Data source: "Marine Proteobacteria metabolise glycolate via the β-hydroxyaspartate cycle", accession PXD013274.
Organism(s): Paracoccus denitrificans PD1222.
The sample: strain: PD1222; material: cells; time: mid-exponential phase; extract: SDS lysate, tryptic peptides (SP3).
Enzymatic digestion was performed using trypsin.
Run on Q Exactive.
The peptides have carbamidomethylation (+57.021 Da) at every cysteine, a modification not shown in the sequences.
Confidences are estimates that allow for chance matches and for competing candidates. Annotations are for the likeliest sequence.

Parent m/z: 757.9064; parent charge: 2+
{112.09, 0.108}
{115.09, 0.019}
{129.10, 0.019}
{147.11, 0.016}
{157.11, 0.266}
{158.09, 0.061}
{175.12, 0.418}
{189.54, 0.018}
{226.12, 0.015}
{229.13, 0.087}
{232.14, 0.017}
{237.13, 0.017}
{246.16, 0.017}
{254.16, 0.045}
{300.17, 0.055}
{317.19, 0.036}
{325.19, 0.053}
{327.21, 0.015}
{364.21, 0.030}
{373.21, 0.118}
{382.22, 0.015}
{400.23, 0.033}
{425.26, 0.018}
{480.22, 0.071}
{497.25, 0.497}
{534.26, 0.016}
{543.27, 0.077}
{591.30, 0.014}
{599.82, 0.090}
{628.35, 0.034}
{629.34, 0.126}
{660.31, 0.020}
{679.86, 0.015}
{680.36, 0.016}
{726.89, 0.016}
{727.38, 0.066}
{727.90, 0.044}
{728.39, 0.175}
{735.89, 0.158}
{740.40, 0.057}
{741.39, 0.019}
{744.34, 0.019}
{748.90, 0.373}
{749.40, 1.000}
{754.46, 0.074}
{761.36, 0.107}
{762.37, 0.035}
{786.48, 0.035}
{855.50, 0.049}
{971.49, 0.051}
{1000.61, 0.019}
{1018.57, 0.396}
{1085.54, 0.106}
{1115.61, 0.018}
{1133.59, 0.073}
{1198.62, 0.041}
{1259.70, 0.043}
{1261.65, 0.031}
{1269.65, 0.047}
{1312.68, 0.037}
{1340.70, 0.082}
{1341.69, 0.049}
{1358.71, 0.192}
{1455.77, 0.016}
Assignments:
y1 +R	175.12
y2 +A	246.16
y3 +A	317.19
y7	754.46
y8 +T	855.50
y9 +Y	1018.57
y10 +D	1133.59
y11 +Q	1261.65
y12 +P	1358.71
y12^2	679.86
b2 +RP	254.16
b3 +Q	382.22
b4 +D	497.25
b5 +Y	660.31
b6 +T	761.36
b8 +PL	971.49
b9 +N	1085.54
b9^2	543.27
b10 +L	1198.62
b10^2	599.82
b11 +A	1269.65
b12 +A	1340.70
y1-H2O	157.11
y1-NH3	158.09
y2-NH3	229.13
y3-NH3	300.17
y12-NH3	1341.69
b2-NH3	237.13
b3-H2O	364.21
b4-NH3	480.22
b6-NH3	744.34
b9-H2O^2	534.26
b10-NH3^2	591.30
p-H2O^2	748.90
p-NH3^2	749.40
int PQ	226.12
int PLN	325.19
imm(R-NH3)	112.09
Proposed peptide: RPQDYTPLNLAAR (99%)
Mods: none | Formula: C66H107N21O20 | Monoisotopic mass: 1513.8001 Da | Precursor mass error: -1.2 ppm | Explained intensity: 80% | Cleavages seen: 11 of 12 | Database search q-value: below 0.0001 | Precursor neutral mass: 1513.798 Da | Stretches of unproven order: P7-L8